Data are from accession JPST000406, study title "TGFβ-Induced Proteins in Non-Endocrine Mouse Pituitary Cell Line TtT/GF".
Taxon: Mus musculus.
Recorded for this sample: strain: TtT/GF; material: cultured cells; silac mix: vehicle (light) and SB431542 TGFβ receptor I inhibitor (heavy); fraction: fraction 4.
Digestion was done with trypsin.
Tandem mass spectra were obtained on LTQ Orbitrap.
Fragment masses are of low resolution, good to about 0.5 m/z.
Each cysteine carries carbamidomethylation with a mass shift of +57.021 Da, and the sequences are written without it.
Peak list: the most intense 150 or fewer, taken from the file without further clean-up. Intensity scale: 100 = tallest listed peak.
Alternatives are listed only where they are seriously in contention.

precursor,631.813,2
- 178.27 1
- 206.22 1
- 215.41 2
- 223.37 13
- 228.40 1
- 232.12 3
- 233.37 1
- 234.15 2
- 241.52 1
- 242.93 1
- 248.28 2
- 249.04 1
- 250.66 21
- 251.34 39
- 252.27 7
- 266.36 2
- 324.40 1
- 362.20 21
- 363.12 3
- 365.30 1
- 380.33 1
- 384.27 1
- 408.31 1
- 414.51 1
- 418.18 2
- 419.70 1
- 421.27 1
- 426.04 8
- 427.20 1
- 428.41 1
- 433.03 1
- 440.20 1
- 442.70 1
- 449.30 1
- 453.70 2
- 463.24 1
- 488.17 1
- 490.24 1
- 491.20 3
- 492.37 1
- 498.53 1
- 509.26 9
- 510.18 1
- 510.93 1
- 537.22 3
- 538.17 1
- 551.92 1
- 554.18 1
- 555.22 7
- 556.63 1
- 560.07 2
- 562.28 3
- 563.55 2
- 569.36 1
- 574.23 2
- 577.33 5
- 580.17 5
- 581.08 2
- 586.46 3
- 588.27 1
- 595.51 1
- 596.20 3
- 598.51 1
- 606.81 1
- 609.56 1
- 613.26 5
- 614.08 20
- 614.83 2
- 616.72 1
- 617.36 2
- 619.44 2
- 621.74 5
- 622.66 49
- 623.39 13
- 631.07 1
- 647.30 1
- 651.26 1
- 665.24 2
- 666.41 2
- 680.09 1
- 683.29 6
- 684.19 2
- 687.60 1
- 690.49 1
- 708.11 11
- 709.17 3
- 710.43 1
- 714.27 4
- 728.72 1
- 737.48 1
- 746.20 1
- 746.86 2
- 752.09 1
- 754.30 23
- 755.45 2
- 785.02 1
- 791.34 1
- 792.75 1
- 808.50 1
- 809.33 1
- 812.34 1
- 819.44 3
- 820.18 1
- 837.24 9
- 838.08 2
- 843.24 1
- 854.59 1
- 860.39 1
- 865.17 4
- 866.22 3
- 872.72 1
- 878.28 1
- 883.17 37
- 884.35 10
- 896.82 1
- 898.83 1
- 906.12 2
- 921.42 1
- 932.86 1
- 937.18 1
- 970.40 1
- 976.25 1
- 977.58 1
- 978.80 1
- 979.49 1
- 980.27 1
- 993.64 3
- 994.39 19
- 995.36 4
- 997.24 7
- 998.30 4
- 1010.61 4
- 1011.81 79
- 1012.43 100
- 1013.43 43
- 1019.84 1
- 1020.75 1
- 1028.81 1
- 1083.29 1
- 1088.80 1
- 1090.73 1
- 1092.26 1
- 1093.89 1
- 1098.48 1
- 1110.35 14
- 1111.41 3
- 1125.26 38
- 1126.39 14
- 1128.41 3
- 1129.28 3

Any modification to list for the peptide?
Yes - a heavy SILAC label on K10.

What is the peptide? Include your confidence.
HLEEAQECLK[Label:13C(6)]
Match confidence: 0.99
Also possible: none close

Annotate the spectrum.
426.04: y3 | 555.22: y4 | 683.29: y5 | 754.30: y6 | 883.17: y7 | 1012.43: y8 | 1125.26: y9 | 251.34: b2 | 509.26: b4 | 580.17: b5 | 708.11: b6 | 837.24: b7 | 997.24: b8 | 1110.35: b9 | 537.22: y4-H2O | 865.17: y7-H2O | 994.39: y8-H2O | 362.20: b3-H2O | 491.20: b4-H2O | 562.28: b5-H2O | 622.66: precursor-H2O^2 | 363.12: b3-H2O M+1 | 427.20: y3 M+1 | 492.37: b4-H2O M+1 | 510.18: b4 M+1 | 538.17: y4-H2O M+1 | 581.08: b5 M+1 | 684.19: y5 M+1 | 709.17: b6 M+1 | 755.45: y6 M+1 | 838.08: b7 M+1 | 884.35: y7 M+1 | 998.30: b8 M+1 | 1013.43: y8 M+1 | 1111.41: b9 M+1 | 1126.39: y9 M+1

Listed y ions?
y3, y4, y5, y6, y7, y8 and y9.

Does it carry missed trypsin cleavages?
No missed sites.

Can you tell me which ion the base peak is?
The peak at m/z 1012.43 is the ion y8, which here means the last 8 residues (EEAQECLK), charge 1+.